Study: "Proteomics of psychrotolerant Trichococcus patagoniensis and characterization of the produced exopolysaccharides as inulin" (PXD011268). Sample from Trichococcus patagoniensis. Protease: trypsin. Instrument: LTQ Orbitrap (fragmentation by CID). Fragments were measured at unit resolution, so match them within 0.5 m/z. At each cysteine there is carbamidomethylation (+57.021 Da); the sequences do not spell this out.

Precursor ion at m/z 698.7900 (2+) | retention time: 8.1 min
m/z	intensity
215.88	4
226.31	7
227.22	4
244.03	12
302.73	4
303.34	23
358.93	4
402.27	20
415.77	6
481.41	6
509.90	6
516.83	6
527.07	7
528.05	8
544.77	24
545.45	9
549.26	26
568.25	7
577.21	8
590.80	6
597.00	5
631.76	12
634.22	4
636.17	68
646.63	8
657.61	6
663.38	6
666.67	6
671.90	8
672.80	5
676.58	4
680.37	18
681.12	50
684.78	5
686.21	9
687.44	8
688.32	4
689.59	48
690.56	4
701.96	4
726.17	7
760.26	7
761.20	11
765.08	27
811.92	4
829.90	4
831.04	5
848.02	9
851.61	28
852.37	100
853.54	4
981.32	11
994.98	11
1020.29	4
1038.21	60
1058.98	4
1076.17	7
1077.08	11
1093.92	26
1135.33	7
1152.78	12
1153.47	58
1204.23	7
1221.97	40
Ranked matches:
  NEDGESESM(ox)VQR (prob. 99%)
Mods: oxidation on M9; Explained intensity: 61%; Cleavages seen: 9 of 11; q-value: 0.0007; Protein: Mannose-1-phosphate guanylyltransferase (C8U37_10250, A0A2T5IQ47); Position in protein: 32-43
Fragment assignments: 215.88 = a2; 244.03 = b2; 303.34 = y2; 358.93 = b3; 402.27 = y3; 527.07 = b5-H2O; 528.05 = b5-NH3; 544.77 = b5; 549.26 = y4; 577.21 = y10^2; 636.17 = y5; 689.59 = prec-H2O^2; 761.20 = b7; 765.08 = y6; 831.04 = b8-NH3; 848.02 = b8; 852.37 = y7; 853.54 = y7 isotope; 981.32 = y8; 994.98 = b9; 1020.29 = y9-H2O; 1038.21 = y9; 1076.17 = b10-H2O; 1135.33 = y10-H2O; 1153.47 = y10; 1204.23 = b11-H2O